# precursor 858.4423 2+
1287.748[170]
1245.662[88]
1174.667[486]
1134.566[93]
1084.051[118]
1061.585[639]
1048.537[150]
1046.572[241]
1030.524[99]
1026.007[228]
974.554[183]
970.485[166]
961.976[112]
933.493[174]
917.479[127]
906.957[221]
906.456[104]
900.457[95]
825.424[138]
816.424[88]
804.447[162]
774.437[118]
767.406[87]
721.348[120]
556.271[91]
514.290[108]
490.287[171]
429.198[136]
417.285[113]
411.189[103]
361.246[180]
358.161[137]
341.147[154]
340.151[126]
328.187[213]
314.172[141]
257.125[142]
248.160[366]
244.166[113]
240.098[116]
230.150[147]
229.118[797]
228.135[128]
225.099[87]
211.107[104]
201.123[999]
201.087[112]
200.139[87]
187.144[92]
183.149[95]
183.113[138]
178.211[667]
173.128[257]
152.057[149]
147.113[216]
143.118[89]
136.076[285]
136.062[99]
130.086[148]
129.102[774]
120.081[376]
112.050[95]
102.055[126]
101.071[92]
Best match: unknown

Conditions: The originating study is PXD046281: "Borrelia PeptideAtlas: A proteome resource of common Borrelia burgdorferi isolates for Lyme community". The biological material was derived from Borreliella burgdorferi. Sample details: run type: fraction series; strain: B31-5A4; extract: total proteome, high pH reversed-phase fractionation; fraction: fraction 2.